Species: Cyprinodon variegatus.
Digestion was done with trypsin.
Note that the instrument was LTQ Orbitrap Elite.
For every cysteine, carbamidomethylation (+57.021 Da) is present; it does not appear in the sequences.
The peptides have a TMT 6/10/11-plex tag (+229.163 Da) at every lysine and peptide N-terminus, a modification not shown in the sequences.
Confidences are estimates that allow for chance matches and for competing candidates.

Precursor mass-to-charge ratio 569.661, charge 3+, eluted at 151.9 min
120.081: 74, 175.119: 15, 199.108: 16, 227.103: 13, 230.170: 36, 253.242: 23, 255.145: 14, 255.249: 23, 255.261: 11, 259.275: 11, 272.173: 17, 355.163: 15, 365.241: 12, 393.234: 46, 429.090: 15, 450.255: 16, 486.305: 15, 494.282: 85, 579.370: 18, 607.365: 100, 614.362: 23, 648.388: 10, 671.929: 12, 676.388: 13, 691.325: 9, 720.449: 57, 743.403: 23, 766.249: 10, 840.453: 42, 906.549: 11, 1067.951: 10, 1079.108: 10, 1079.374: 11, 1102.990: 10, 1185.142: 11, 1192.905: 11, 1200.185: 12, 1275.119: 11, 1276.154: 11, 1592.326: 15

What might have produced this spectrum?
YTILFPEQLTPR
Certainty: very strong, 99%

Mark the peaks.
120.081 Imm-F, 175.119 y1, 199.108 int(TP), 227.103 int(PE), 230.170 tag ion, 255.145 y2-NH3, 272.173 y2, 355.163 int(PEQ), 365.241 a1, 393.234 b1, 486.305 y4, 494.282 b2, 579.370 a3, 607.365 b3, 614.362 y5, 720.449 b4, 743.403 y6, 840.453 y7

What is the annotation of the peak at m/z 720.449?
The ion b4 accounts for m/z 720.449: the first 4 residues (YTIL), charge 1+.